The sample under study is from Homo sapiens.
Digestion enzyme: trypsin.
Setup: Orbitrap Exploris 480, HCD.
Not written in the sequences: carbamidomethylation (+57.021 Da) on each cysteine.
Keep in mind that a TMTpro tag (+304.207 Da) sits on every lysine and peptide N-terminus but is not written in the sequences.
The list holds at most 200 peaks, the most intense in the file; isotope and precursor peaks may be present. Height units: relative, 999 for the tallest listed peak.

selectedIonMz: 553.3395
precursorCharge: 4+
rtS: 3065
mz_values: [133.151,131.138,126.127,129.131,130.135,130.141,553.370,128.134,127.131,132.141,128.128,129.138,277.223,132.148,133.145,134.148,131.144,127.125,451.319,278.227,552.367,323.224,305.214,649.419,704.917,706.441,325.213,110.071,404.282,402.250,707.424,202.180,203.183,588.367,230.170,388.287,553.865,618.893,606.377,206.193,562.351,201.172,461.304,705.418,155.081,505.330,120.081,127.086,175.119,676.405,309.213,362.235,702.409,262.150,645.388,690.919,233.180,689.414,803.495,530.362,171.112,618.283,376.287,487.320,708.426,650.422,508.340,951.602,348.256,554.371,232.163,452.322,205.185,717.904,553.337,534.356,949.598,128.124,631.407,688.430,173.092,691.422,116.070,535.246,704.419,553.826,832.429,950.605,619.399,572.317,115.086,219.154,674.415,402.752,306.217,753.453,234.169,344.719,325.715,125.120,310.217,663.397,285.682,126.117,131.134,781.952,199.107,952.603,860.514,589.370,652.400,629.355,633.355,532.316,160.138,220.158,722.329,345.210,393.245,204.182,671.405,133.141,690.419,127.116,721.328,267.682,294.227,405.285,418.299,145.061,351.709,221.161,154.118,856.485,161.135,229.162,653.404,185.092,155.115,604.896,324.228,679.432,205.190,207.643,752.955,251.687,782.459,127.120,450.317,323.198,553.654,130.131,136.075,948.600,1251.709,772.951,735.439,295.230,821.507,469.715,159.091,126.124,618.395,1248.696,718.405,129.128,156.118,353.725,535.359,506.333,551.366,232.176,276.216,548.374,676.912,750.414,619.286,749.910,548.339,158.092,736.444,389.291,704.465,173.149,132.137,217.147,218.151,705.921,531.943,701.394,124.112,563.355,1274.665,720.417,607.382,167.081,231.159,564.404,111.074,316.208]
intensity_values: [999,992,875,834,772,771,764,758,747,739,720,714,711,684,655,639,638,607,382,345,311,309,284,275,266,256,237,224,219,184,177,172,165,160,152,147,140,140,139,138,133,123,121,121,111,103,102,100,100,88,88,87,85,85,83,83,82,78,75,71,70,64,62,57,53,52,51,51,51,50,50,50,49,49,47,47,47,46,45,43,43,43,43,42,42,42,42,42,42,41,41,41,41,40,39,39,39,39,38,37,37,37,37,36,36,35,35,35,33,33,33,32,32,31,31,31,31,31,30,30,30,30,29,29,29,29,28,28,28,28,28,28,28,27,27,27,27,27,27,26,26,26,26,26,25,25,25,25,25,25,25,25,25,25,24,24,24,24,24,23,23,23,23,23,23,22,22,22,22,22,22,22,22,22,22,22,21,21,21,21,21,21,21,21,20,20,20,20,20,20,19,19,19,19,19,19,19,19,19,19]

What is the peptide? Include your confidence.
{"VTTTPKNGPGPTK": "99%"}

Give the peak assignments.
[(451.319, "y1"), (649.419, "y3"), (325.213, "y3^2"), (706.441, "y4"), (353.725, "y4^2"), (803.495, "y5"), (402.250, "y5^2"), (860.514, "y6"), (404.282, "b1"), (505.330, "b2"), (606.377, "b3"), (707.424, "b4"), (618.893, "b6^2"), (704.419, "b8^2"), (752.955, "b9^2"), (534.356, "y2-H2O"), (267.682, "y2-H2O^2"), (631.407, "y3-H2O"), (316.208, "y3-H2O^2"), (688.430, "y4-H2O"), (344.719, "y4-H2O^2"), (345.210, "y4-NH3^2"), (393.245, "y5-H2O^2"), (487.320, "b2-H2O"), (588.367, "b3-H2O"), (689.414, "b4-H2O"), (772.951, "b10-NH3^2"), (376.287, "a1"), (679.432, "a4"), (553.337, "p^4"), (305.214, "cleaved tag"), (126.117, "reporter ion"), (126.124, "reporter ion"), (126.127, "reporter ion"), (127.120, "reporter ion"), (127.125, "reporter ion"), (127.131, "reporter ion"), (128.124, "reporter ion"), (128.128, "reporter ion"), (128.134, "reporter ion"), (129.128, "reporter ion"), (129.131, "reporter ion"), (129.138, "reporter ion"), (130.131, "reporter ion"), (130.135, "reporter ion"), (130.141, "reporter ion"), (131.134, "reporter ion"), (131.138, "reporter ion"), (131.144, "reporter ion"), (132.137, "reporter ion"), (132.141, "reporter ion"), (132.148, "reporter ion"), (133.141, "reporter ion"), (133.145, "reporter ion"), (133.151, "reporter ion"), (134.148, "reporter ion"), (306.217, "cleaved tag M+1"), (325.715, "y3^2 M+1"), (402.752, "y5^2 M+1"), (405.285, "b1 M+1"), (452.322, "y1 M+1"), (506.333, "b2 M+1"), (535.359, "y2-H2O M+1"), (589.370, "b3-H2O M+1"), (607.382, "b3 M+1"), (619.399, "b6^2 M+1"), (650.422, "y3 M+1"), (690.419, "b4-H2O M+1"), (708.426, "b4 M+1"), (753.453, "b9^2 M+1")]

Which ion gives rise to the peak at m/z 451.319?
The annotation at m/z 451.319 is y1, which stands for the last residue (K), charge 1+.

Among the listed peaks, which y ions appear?
y1, y3, y4, y5 and y6.